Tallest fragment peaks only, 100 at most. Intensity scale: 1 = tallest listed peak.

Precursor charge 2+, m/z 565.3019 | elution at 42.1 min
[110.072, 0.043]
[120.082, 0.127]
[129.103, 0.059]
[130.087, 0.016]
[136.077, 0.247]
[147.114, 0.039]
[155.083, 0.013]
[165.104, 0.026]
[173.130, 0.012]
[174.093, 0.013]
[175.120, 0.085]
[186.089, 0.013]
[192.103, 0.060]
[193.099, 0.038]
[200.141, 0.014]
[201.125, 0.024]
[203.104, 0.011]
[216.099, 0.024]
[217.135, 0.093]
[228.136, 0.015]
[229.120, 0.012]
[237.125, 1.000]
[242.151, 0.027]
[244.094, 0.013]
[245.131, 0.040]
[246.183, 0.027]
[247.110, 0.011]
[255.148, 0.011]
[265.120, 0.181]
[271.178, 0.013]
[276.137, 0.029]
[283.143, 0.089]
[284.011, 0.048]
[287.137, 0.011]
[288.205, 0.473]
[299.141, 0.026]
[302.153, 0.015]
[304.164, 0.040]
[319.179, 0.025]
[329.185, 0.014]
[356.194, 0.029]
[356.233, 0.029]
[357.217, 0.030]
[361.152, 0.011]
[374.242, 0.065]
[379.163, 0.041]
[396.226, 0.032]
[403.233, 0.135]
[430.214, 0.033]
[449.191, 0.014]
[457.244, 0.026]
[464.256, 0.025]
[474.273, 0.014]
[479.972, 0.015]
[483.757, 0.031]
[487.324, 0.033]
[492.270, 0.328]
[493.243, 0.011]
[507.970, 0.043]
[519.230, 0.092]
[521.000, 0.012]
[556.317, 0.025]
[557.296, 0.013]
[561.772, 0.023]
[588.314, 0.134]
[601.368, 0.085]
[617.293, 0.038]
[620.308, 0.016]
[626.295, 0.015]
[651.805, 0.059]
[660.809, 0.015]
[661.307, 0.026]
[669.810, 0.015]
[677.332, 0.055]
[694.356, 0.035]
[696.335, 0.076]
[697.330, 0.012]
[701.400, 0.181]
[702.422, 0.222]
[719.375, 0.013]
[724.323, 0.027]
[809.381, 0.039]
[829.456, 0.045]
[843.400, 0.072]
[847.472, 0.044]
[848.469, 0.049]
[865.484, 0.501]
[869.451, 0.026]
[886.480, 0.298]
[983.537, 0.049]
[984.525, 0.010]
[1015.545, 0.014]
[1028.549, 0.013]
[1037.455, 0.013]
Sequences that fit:
- TYYTNLQVK	99%
Modified residues: none
Formula: C52H80N12O16
Error: +6.8 ppm
Matched intensity: 43%
Cleavages seen: 8 of 8
Source protein: Mechanosensitive cation channel TMEM63A (TMEM63A, O94886)
Protein's organism: Homo sapiens
Assigned peaks: 129.10 -> y1-H2O, 130.09 -> y1-NH3, 136.08 -> Imm-Y, 147.11 -> y1, 237.13 -> a2, 246.18 -> y2, 247.11 -> b2-H2O, 265.12 -> b2, 329.19 -> TNL internal, 356.19 -> NLQ internal, 356.23 -> y3-H2O, 357.22 -> y3-NH3, 361.15 -> YTN-H2O internal, 374.24 -> y3, 379.16 -> YTN internal, 457.24 -> TNLQ internal, 487.32 -> y4, 601.37 -> y5, 702.42 -> y6, 847.47 -> y7-H2O, 865.48 -> y7, 1028.55 -> y8

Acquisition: Species: Homo sapiens. Dissociation method: HCD.